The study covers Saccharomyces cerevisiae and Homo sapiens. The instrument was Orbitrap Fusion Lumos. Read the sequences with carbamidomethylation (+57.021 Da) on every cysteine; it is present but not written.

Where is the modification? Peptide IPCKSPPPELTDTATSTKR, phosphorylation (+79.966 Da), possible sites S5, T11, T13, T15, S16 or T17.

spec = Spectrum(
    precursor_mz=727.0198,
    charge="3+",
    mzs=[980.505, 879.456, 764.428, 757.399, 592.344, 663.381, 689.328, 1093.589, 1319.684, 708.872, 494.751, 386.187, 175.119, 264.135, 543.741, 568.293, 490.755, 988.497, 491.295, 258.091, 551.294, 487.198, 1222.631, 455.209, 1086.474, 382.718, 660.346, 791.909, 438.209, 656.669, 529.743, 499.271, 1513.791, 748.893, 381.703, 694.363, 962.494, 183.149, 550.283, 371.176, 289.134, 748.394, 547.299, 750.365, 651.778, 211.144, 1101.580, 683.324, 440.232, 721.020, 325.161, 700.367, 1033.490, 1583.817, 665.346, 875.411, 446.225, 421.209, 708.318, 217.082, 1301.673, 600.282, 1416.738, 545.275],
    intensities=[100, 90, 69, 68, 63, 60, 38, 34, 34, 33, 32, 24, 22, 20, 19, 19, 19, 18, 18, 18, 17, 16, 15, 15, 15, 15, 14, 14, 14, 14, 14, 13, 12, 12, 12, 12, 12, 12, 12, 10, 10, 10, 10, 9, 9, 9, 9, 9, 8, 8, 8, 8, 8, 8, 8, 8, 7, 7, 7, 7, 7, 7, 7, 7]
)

Ion evidence (y(14)^2+ at 757.399, y(9) at 980.505 and y(10) at 1093.589) fits S5, not T11. ion(s): y(7) at 764.428, y(8) at 879.456 and y(9) at 980.505 | fits: S5 | does not fit: T13. S5, not T15, is consistent with y(7) at 764.428, y(8) at 879.456 and y(9) at 980.505. IPCKS(+79.97)PPPELTDTATSTKR, modified at S5.

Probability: 99%
Peak annotations:
- y(1), 175.119
- y(4), 491.295
- y(5), 592.344
- y(6), 663.381
- y(7), 764.428
- y(7)^2+, 382.718
- y(8), 879.456
- y(8)^2+, 440.232
- y(9), 980.505
- y(9)^2+, 490.755
- y(10), 1093.589
- y(10)^2+, 547.299
- y(11), 1222.631
- y(12), 1319.684
- y(12)^2+, 660.346
- y(13), 1416.738
- y(13)^2+, 708.872
- y(14), 1513.791
- y(14)^2+, 757.399
- y(18)^2+, 1033.490
- y(18)^3+, 689.328
- b(2), 211.144
- b(3), 371.176
- b(4), 499.271
- b(9), 1086.474
- b(9)^2+, 543.741
- b(10)^2+, 600.282
- b(12)^2+, 708.318
- y(9)-H2O, 962.494
- y(12)-H2O, 1301.673
- y(14)-H2O^2+, 748.394
- y(15)-H3PO4^2+, 791.909
- b(5)-H3PO4, 568.293
- b(6)-H3PO4, 665.346
- b(7)-H3PO4^2+, 381.703
- b(9)-H3PO4, 988.497
- b(9)-H3PO4^2+, 494.751
- b(10)-H3PO4, 1101.580
- b(10)-H3PO4^2+, 551.294
- a(2), 183.149
- p-H3PO4^3+, 694.363
- p-H2O^3+, 721.020
- int(TD), 217.082
- int(PC), 258.091
- int(CK), 289.134
- int(PCK), 386.187
- int(PPPE), 421.209
- y(14)-H2O^2+ isotope, 748.893